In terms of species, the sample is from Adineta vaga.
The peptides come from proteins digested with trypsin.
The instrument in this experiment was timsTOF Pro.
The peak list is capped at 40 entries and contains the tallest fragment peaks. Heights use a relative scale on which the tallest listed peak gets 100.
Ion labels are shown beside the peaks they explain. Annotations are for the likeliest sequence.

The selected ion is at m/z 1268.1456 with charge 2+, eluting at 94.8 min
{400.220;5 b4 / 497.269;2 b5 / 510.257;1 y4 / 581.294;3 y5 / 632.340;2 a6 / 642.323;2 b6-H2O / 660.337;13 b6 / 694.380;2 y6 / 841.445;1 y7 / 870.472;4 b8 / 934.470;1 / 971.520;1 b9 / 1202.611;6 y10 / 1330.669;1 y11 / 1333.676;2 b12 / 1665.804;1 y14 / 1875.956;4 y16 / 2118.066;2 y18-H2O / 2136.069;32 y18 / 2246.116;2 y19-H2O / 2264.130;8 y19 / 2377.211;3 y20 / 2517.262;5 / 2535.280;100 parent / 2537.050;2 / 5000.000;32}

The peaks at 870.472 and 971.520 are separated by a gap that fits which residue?
The match is threonine (T): gap 101.048, residue mass 101.048.

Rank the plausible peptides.
ASIQPYPITSFQPTYFLAESFK
Posterior probability: 99%

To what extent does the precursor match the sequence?
Expected m/z 1268.1439; deviation +1.3 ppm.

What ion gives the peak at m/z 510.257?
m/z 510.257 represents y4, namely the last 4 residues (ESFK), charge 1+.

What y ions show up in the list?
y4, y5, y6, y7, y10, y11, y14, y16, y18, y19 and y20.